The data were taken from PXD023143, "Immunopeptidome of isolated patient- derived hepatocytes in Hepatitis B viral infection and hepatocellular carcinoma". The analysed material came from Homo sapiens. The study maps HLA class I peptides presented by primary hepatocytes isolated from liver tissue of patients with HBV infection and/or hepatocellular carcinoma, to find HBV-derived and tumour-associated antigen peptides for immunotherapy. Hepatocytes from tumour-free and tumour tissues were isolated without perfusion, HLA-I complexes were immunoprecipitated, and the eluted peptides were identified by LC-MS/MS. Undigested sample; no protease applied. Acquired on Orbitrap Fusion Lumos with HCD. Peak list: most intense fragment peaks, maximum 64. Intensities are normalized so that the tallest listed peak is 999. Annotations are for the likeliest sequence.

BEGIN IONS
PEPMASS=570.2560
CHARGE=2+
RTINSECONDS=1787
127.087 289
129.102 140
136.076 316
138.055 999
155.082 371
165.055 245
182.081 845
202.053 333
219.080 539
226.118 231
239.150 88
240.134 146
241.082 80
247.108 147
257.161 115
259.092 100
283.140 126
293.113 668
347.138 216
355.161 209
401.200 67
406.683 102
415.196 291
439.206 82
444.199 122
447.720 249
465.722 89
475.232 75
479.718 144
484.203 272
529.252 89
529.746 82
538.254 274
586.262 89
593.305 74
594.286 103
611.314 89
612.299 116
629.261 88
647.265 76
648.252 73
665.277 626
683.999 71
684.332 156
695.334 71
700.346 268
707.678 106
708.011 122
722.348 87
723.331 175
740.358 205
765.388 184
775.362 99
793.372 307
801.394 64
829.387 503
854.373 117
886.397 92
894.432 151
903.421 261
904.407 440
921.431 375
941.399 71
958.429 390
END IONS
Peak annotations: 136.076: Imm-Y, 155.082: b(2)-64, 182.081: y(1), 219.080: b(2), 226.118: PQ internal, 241.082: EE-18 internal, 257.161: QK internal, 259.092: EE internal, 283.140: b(3)-64, 293.113: y(2)-18, 347.138: b(3), 355.161: PQE internal, 406.683: b(7)-17^2, 415.196: b(7)^2, 475.232: b(4), 479.718: b(8)^2, 484.203: PQEE internal, 538.254: prec-64^2, 647.265: y(5)-18, 648.252: y(5)-17, 665.277: y(5), 700.346: b(6), 765.388: b(7)-64, 775.362: y(6)-18, 793.372: y(6), 801.394: a(7), 829.387: b(7), 894.432: b(8)-64, 903.421: y(7)-18, 904.407: y(7)-17, 921.431: y(7), 941.399: b(8)-17, 958.429: b(8)
First choice: AM(+15.99)QKPQEEY, probability 99%
Mods: oxidation on M2 | Formula: C48H74N12O18S | Bond coverage: 6 of 8 | Observed mass: 1138.497 Da